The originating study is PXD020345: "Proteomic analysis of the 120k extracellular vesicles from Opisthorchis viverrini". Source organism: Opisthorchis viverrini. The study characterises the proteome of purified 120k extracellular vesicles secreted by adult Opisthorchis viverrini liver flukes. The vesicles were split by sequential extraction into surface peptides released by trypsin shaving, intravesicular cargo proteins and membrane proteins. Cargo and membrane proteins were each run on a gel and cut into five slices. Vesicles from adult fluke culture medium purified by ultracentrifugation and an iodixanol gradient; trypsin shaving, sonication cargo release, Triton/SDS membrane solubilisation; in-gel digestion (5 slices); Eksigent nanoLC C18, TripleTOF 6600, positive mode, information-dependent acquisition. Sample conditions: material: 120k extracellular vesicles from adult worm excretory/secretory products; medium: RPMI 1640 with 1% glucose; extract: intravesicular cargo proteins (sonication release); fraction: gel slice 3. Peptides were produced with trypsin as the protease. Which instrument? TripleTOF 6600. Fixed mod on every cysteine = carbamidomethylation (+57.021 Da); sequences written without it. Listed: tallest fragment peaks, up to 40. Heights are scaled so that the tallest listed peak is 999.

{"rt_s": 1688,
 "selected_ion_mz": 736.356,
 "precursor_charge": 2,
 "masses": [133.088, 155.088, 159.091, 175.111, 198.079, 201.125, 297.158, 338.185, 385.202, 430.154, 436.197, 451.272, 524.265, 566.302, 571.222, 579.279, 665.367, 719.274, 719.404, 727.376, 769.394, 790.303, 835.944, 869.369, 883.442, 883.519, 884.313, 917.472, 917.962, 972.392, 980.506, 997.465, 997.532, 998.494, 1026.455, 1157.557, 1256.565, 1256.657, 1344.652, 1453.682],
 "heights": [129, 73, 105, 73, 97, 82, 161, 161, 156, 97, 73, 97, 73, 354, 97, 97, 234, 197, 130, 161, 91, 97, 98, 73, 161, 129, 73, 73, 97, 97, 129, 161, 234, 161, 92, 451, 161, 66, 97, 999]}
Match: QSVCNFAVDLYR
ID confidence: 99%
Modified residues: only the fixed ones
Chemical formula: C64H98N18O20S
Intensity explained: 41%
Cleavages seen: 7 of 11
Identified fragments: y9 = 1157.557, y4 = 566.302, y5 = 665.367, y8 = 997.532, b6-NH3 = 719.274, b3-H2O = 297.158, y2 = 338.185, p-H2O^2 = 727.376, y8-NH3 = 980.506, b5-H2O = 571.222, y9^2 = 579.279, b7-NH3 = 790.303, y3 = 451.272, y10 = 1256.657